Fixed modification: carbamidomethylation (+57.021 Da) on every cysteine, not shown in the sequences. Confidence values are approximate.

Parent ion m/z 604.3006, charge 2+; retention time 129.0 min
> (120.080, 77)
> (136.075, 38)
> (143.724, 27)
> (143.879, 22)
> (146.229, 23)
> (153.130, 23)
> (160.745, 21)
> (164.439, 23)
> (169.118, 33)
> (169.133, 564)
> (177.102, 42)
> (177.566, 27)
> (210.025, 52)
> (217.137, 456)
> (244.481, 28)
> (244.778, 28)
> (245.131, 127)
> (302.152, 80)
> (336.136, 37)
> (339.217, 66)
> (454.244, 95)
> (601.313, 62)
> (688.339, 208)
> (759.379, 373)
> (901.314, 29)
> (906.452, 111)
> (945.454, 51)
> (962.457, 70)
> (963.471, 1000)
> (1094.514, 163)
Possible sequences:
1) LMGFASFDSTK[Label:2H(4)], probability 0.99
Modified residues: a SILAC label on K11
Precursor mass error: -2.2 ppm
Bond coverage: 8 of 10
Source protein: U4/U6.U5 small nuclear ribonucleoprotein 27 kDa protein (SNRNP27, Q8WVK2)
Location: 106-116
Organism: Homo sapiens
Precursor neutral mass: 1206.587 Da
Residues the ladder does not order: S9-K11
Fragment ions: {"immonium F": 120.080, "a_2": 217.137, "b_2": 245.131, "b_3": 302.152, "internal MGF": 336.136, "y_3": 339.217, "y_4": 454.244, "y_5": 601.313, "y_6": 688.339, "y_7": 759.379, "y_8": 906.452, "y_9-H2O": 945.454, "y_9": 963.471, "y_10": 1094.514}

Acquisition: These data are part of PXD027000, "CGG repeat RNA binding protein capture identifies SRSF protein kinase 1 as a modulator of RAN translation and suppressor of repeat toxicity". The sample analysed here came from Homo sapiens. Experimental condition: strain: HEK293T; material: cells; extract: FLAG pull-down of PP7-tagged RNA. Proteolysis: trypsin. The spectra come from Orbitrap Fusion, and fragmentation was by HCD.